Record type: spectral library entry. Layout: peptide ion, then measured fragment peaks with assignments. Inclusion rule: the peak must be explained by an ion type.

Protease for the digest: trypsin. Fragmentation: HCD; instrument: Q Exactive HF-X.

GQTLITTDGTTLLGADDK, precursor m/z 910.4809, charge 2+
-----
m/z 147.115 intensité 10 y1
m/z 169.063 intensité 9 b2-NH3
m/z 186.090 intensité 42 b2
m/z 187.147 intensité 14 int(TL-CO)
m/z 197.131 intensité 6 int(TL-H2O)
m/z 215.142 intensité 39 int(TL)
m/z 262.144 intensité 14 y2
m/z 269.128 intensité 58 b3-H2O
m/z 270.110 intensité 6 b3-NH3
m/z 287.139 intensité 73 b3
m/z 372.230 intensité 13 a4
m/z 377.172 intensité 13 y3
m/z 382.214 intensité 70 b4-H2O
m/z 400.225 intensité 46 b4
m/z 448.210 intensité 9 y4
m/z 485.315 intensité 15 a5
m/z 495.300 intensité 17 b5-H2O
m/z 505.233 intensité 60 y5
m/z 513.311 intensité 18 b5
m/z 596.351 intensité 7 b6-H2O
m/z 614.360 intensité 7 b6
m/z 618.319 intensité 32 y6
m/z 731.406 intensité 13 y7
m/z 832.454 intensité 13 y8
m/z 933.506 intensité 6 y9
m/z 990.524 intensité 36 y10
m/z 1105.554 intensité 28 y11
m/z 1206.603 intensité 37 y12
m/z 1289.639 intensité 9 y13-H2O
m/z 1307.651 intensité 100 y13
m/z 1420.736 intensité 40 y14
m/z 1533.820 intensité 8 y15
-----
Confidence: near certain, 99%